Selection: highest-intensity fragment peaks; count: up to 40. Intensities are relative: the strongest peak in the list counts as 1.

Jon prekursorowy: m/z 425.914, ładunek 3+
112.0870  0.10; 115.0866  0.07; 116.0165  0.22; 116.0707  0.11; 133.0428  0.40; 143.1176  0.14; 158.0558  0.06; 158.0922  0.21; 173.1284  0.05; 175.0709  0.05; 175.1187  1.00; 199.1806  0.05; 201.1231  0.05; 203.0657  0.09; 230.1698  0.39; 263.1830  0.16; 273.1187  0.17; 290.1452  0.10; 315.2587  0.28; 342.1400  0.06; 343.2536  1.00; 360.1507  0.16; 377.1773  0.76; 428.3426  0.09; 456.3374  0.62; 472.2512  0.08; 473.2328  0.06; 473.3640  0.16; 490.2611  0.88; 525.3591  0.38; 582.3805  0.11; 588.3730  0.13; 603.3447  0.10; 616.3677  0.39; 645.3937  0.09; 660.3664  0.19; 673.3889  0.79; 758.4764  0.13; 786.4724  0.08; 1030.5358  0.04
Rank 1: (tmt)-LLC(cam)GLLSDR - confident
Modified residues: a TMT 6/10/11-plex tag on the N-terminus and carbamidomethylation on C3 | Formula: C52[13C]4H99N14[15N]O16S | Calculated monoisotopic mass: 1274.7219 Da | Intensity explained: 84% | Cleavages seen: 8 of 8 | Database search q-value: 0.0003 | Protein: Macrophage migration inhibitory factor (Mif, P34884) | Location: 79-87 | Protein's organism: Mus musculus | Precursor neutral mass: 1274.720 Da | Order not shown by the fragments: none
Fragment assignments: 343.2536 b1; 175.1187 y1; 490.2611 y4; 673.3889 b4; 377.1773 y3; 456.3374 b2; 133.0428 immonium C(cam); 230.1698 whole tag; 616.3677 b3; 315.2587 a1; 158.0922 y1-NH3; 660.3664 y6; 273.1187 y2-NH3; 360.1507 y3-NH3; 758.4764 a5; 588.3730 a3; 290.1452 y2; 603.3447 y5; 112.0870 immonium R-NH3; 645.3937 a4; 203.0657 SD internal; 428.3426 a2; 472.2512 y4-H2O; 786.4724 b5; 473.2328 y4-NH3; 175.0709 SD-CO internal; 173.1284 LS-CO internal; 201.1231 LS internal

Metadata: Sample source (organism): Mus musculus. The sample: material: primary lung fibroblasts; tmt channels: control, hypoosmotic, hyperosmotic, low temperature, high temperature (duplicates) mixed in one run. The digest was prepared with trypsin. Data were collected with HCD fragmentation on Q Exactive.